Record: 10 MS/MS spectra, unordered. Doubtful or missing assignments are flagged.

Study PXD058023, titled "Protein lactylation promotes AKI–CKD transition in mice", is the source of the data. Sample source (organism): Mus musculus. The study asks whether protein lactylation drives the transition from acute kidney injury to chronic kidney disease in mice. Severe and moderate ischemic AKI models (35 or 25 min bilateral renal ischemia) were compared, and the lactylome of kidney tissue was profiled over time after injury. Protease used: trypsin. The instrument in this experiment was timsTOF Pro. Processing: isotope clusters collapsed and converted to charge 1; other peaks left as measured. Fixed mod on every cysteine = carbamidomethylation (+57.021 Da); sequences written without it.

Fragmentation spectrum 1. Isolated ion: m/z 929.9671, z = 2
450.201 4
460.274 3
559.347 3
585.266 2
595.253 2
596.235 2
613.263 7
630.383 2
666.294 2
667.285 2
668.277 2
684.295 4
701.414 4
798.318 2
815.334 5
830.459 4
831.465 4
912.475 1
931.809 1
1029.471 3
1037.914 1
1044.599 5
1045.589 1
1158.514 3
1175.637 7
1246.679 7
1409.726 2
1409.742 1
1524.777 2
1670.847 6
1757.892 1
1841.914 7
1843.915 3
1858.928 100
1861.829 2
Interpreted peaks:
- 460.27: y4
- 559.35: y5
- 630.38: y6
- 701.41: y7
- 830.46: y8
- 1044.60: y9
- 1175.64: y10
- 1246.68: y11
- 1409.74: y12
- 1670.85: y14
- 1757.89: y15
- 450.20: b4
- 613.26: b5
- 684.30: b6
- 815.33: b7
- 1029.47: b8
- 1158.51: b9
- 595.25: b5-H2O
- 596.24: b5-NH3
- 666.29: b6-H2O
- 667.29: b6-NH3
- 798.32: b7-NH3
- 585.27: a5
- 1858.93: precursor
Suggested sequence: TSFNYAMK[hydroxyisobutyryl]EAAVEALK (strong)
Chemical formula: C83H131N19O27S; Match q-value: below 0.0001; Precursor neutral mass: 1857.920 Da; Order not fixed by the main ion series: F3-N4, E13-K16

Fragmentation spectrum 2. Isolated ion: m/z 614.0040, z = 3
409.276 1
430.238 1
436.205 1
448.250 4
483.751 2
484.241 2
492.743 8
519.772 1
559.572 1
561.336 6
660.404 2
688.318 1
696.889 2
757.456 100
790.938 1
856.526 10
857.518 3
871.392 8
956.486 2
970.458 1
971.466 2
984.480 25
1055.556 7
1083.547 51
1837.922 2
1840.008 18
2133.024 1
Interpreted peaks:
- 448.25: y4
- 561.34: y5
- 660.40: y6
- 757.46: y7
- 856.53: y8
- 871.39: b7
- 436.21: b7++
- 984.48: b8
- 492.74: b8++
- 1083.55: b9
- 430.24: y4-H2O
- 956.49: a8
- 1055.56: a9
- 1840.01: precursor
Suggested sequence: AGHFDK[hydroxyisobutyryl]EIVPVLVSSR (weak)
Precursor neutral mass: 1838.990 Da

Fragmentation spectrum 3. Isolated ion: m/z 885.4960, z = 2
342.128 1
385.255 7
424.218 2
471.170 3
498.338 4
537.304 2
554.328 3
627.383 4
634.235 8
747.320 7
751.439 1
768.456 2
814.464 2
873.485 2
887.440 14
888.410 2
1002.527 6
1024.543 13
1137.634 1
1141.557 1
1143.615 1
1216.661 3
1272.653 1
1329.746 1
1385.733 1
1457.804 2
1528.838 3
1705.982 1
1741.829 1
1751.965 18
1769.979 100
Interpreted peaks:
- 385.26: y3
- 498.34: y4
- 627.38: y5
- 873.49: y7
- 1002.53: y8
- 1216.66: y9
- 1329.75: y10
- 1457.80: y11
- 1528.84: y12
- 554.33: b5
- 768.46: b6
- 1143.62: b9
- 1272.65: b10
- 1385.73: b11
- 424.22: b4-NH3
- 537.30: b5-NH3
- 751.44: b6-NH3
- 1769.98: precursor
Suggested sequence: QLAQIK[hydroxyisobutyryl]EM[Oxidation]VELPLR (strong)
Chemical formula: C78H136N20O24S; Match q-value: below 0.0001; Precursor neutral mass: 1768.977 Da; Order not fixed by the main ion series: Q1-L2, M8-V9, P12-R14

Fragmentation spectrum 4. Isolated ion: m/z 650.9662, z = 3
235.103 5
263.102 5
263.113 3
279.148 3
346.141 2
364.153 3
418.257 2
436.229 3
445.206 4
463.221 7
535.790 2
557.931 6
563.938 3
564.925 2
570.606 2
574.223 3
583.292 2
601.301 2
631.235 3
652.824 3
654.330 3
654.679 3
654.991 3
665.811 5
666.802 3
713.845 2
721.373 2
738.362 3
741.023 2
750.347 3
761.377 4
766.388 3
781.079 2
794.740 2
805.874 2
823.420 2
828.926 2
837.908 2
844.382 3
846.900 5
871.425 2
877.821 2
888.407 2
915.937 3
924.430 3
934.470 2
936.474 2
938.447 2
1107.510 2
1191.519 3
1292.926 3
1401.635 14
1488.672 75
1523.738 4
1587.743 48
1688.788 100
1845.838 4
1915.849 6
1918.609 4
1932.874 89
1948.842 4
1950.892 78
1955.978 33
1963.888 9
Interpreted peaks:
- 761.38: y5
- 665.81: y10++
- 1401.64: y11
- 1488.67: y12
- 1587.74: y13
- 1688.79: y14
- 263.10: b2
- 364.15: b3
- 463.22: b4
- 871.43: b8
- 1523.74: y13-CH4SO
- 346.14: b3-H2O
- 445.21: b4-H2O
- 235.10: a2
- 1950.89: precursor
Suggested sequence: DFTVSALHGDM[Oxidation]DQK[hydroxyisobutyryl]ER (weak)
Precursor neutral mass: 1949.877 Da

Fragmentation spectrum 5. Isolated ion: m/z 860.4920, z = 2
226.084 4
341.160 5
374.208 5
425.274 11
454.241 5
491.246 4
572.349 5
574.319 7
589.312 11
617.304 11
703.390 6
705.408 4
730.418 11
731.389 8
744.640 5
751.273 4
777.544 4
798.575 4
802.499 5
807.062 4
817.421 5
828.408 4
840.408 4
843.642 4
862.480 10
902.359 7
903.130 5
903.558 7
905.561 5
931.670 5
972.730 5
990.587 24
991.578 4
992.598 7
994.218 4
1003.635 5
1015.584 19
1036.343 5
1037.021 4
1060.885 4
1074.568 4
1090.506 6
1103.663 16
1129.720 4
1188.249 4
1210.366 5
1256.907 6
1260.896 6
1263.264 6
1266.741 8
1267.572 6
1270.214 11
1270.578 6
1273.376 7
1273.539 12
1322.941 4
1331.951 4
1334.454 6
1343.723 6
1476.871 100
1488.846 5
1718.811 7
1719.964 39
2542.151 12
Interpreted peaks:
- 802.50: y6
- 903.56: y7
- 990.59: y8
- 1103.66: y9
- 1266.74: y10
- 1476.87: y12
- 341.16: b3
- 454.24: b4
- 617.30: b5
- 817.42: b7
- 730.42: y12-NH3++
- 589.31: a5
- 1719.96: precursor
- 374.21: PLY internal
- 574.32: PLYLS internal
Suggested sequence: GWPLYLSTKNTILK[hydroxyisobutyryl] (weak); or GWPLYLSTK[hydroxyisobutyryl]NTILK (weak)
Precursor neutral mass: 1718.969 Da

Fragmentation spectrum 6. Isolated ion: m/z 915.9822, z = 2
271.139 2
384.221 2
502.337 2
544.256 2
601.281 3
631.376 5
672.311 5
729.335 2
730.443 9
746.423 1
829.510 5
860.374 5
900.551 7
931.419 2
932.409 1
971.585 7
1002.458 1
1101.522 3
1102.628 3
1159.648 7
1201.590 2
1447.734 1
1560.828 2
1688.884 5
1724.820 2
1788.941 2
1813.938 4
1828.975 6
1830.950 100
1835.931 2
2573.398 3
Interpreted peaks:
- 502.34: y3
- 631.38: y4
- 730.44: y5
- 829.51: y6
- 900.55: y7
- 971.59: y8
- 1102.63: y9
- 1159.65: y10
- 1447.73: y13
- 1560.83: y14
- 1688.88: y15
- 271.14: b3
- 384.22: b4
- 544.26: b5
- 601.28: b6
- 672.31: b7
- 729.34: b8
- 860.37: b9
- 931.42: b10
- 1002.46: b11
- 1101.52: b12
- 1830.95: precursor
Suggested sequence: AAQLCGAGMAAVVEK[hydroxyisobutyryl]IR (strong)
Chemical formula: C77H135N23O24S2; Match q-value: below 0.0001; Precursor neutral mass: 1829.950 Da; Order not fixed by the main ion series: K15-R17

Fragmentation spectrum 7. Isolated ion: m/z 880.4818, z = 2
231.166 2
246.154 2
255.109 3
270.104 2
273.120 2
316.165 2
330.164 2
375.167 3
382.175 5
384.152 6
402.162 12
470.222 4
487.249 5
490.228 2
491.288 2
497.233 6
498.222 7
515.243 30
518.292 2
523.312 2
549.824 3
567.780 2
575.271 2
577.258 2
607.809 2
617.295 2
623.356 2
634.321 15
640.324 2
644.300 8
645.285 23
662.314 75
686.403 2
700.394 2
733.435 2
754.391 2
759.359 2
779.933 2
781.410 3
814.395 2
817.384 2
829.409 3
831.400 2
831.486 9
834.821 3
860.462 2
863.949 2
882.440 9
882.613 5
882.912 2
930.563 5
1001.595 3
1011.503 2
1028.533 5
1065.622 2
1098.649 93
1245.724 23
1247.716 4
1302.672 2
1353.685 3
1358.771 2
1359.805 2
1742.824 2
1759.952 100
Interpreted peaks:
- 518.29: y5
- 831.49: y7
- 930.56: y8
- 1001.60: y9
- 1098.65: y10
- 549.82: y10++
- 1245.72: y11
- 623.36: y11++
- 273.12: b3
- 402.16: b4
- 515.24: b5
- 662.31: b6
- 759.36: b7
- 1028.53: b10
- 255.11: b3-H2O
- 384.15: b4-H2O
- 497.23: b5-H2O
- 498.22: b5-NH3
- 644.30: b6-H2O
- 645.29: b6-NH3
- 1011.50: b10-NH3
- 487.25: a5
- 634.32: a6
- 1759.95: precursor
- 316.17: FPA internal
- 330.16: SEL internal
Suggested sequence: NASELFPAVVK[hydroxyisobutyryl]NVASK (strong); or NASELFPAVVKNVASK[hydroxyisobutyryl] (very weak)
Chemical formula: C79H130N20O25; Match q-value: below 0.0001; Precursor neutral mass: 1758.949 Da; Order not fixed by the main ion series: N1-S3, N12-K16

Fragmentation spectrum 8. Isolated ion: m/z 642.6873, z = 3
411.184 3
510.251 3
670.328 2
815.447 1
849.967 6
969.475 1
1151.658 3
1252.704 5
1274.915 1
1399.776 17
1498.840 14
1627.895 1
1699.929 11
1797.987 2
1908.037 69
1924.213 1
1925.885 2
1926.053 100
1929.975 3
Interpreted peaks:
- 1151.66: y10
- 1252.70: y11
- 1399.78: y12
- 1498.84: y13
- 1627.90: y14
- 849.97: y15++
- 1797.99: y16
- 969.48: b9
- 411.18: b4-NH3
- 510.25: b5-NH3
- 670.33: b12-H2O++
- 1926.05: precursor
Suggested sequence: QVAEVFTGHMGK[Lactyl]LVPLK (strong)
Chemical formula: C88H144N22O24S; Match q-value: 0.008; Precursor neutral mass: 1925.040 Da; Order not fixed by the main ion series: G8-H9, M10-K17

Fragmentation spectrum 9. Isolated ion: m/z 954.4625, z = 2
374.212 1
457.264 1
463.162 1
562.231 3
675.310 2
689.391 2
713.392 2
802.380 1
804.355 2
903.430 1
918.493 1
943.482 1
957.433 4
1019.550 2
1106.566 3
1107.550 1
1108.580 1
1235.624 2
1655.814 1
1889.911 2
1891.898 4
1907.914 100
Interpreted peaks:
- 713.39: y6
- 943.48: y8
- 457.26: b3
- 802.38: b6
- 1907.91: precursor
Suggested sequence: K[hydroxyisobutyryl]EICNAYTELNDPVR (weak)
Precursor neutral mass: 1906.910 Da

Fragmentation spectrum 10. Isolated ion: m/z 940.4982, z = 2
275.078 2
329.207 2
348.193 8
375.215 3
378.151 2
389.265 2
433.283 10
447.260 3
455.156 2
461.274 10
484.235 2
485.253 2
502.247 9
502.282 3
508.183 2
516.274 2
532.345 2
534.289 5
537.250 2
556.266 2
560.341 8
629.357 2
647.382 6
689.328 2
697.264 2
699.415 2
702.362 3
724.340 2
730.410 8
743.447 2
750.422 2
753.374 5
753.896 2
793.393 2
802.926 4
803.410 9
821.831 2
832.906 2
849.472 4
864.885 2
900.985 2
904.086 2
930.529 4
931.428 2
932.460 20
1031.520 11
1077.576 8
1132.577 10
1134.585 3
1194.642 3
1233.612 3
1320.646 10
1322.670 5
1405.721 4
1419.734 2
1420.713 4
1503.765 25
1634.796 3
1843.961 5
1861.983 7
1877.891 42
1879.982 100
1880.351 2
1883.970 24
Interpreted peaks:
- 502.25: y4
- 702.36: y5
- 803.41: y6
- 932.46: y7
- 1031.52: y8
- 516.27: y8++
- 1132.58: y9
- 1233.61: y10
- 1320.65: y11
- 1419.73: y12
- 348.19: b3
- 461.27: b4
- 560.34: b5
- 647.38: b6
- 849.47: b8
- 1077.58: b10
- 802.93: b14++
- 484.24: y4-H2O
- 629.36: b6-H2O
- 730.41: b7-H2O
- 930.53: b9-H2O
- 433.28: a4
- 532.35: a5
- 1879.98: precursor
Suggested sequence: YIAIVSTTVETK[Lactyl]EPEK (strong)
Chemical formula: C84H138N18O30; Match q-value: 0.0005; Precursor neutral mass: 1878.982 Da; Order not fixed by the main ion series: Y1-A3, E13-P14, E15-K16